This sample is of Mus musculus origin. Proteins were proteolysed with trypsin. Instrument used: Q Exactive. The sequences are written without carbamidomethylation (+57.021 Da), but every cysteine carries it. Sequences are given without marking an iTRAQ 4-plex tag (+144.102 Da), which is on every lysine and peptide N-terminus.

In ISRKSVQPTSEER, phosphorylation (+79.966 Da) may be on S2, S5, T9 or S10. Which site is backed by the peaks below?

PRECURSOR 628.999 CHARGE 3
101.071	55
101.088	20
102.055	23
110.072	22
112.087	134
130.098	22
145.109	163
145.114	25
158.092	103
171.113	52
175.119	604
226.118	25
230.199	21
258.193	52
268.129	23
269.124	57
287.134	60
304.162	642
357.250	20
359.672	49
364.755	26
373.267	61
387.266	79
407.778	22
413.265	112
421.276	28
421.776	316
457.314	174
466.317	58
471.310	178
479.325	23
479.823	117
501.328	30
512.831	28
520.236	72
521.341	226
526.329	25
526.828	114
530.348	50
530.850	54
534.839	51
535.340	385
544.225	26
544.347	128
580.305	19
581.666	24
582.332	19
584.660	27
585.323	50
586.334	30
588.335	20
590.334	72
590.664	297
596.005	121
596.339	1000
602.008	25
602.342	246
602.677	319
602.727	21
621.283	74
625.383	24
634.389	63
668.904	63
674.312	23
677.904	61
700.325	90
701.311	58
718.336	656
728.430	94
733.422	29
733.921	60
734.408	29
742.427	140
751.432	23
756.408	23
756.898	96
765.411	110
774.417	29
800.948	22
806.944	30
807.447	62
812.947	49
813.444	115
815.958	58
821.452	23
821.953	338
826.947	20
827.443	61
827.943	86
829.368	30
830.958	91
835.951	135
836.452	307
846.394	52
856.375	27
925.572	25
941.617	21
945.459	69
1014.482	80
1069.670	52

When tested against b4(2+) at 387.266 and b3 at 501.328, the placement at S5 holds and the placement at S2 does not. There is a fit between y5 at 621.283, y6 at 718.336 and y8 at 945.459 and S5, and none between y5 at 621.283, y6 at 718.336 and y8 at 945.459 and T9. The ions y4 at 520.236, y5 at 621.283 and y6 at 718.336 fit S5 and not S10. The modification is assigned to S5: ISRKS[Phospho]VQPTSEER.

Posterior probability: 0.99
Matched peaks: imm. Q 101.071 | imm. E 102.055 | imm. R-17 112.087 | whole tag 145.109 | y1-17 158.092 | y1 175.119 | QP internal 226.118 | a1 230.199 | b1 258.193 | y2-17 287.134 | y2 304.162 | y6(2+) 359.672 | b4(2+) 387.266 | b5-98(2+) 421.776 | b6-98(2+) 471.310 | b3 501.328 | y4 520.236 | b7-98(2+) 535.340 | PTSEE internal 544.225 | precursor-98(3+) 596.339 | y5 621.283 | b9-98(2+) 634.389 | b10-98(2+) 677.904 | y6-18 700.325 | y6-17 701.311 | y6 718.336 | b11-98(2+) 742.427 | y12-98(2+) 765.411 | b12-98(2+) 806.944 | y7-17 829.368 | y7 846.394 | b6-98 941.617 | y8 945.459 | y9-98 1014.482 | b7-98 1069.670